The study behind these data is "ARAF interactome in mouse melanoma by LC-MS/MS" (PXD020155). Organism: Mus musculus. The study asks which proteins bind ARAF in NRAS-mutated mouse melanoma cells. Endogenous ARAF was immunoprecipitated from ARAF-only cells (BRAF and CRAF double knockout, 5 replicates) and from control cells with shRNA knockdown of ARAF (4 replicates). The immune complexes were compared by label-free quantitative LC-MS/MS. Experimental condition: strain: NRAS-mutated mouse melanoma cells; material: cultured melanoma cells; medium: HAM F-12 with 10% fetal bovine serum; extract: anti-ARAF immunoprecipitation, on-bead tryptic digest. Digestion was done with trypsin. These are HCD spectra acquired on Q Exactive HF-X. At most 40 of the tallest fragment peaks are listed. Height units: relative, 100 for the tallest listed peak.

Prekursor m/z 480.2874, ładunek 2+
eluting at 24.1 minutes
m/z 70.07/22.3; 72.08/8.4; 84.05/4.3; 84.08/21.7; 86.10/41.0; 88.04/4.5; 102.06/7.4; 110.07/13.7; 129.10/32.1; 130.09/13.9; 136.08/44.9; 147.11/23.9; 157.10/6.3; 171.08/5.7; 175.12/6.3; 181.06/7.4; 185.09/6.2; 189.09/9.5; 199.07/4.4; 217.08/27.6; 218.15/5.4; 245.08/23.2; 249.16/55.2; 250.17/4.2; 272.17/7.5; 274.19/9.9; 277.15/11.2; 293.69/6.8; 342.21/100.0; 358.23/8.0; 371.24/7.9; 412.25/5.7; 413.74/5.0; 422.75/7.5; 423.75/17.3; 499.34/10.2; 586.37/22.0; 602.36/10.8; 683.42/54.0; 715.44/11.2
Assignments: 175.12 y1, 272.17 y2, 371.24 y3, 499.34 y4, 586.37 y5, 293.69 y5++, 683.42 y6, 342.21 y6++, 423.75 y7++, 277.15 b2, 249.16 a2, 157.10 int(PS-CO), 185.09 int(PS), 412.25 int(PSKV), 70.07 immonium P, 72.08 immonium V, 84.08 immonium K-NH3, 86.10 immonium L/I, 136.08 immonium Y
Top hit: IYPSKVPR - 99%
Modified residues: none; Error: +0.3 ppm; Matched intensity: 66%; Protein match: WAS/WASL-interacting protein family member 3 (Wipf3, P0C7L0); Position in protein: 443-450; Protein's organism: Mus musculus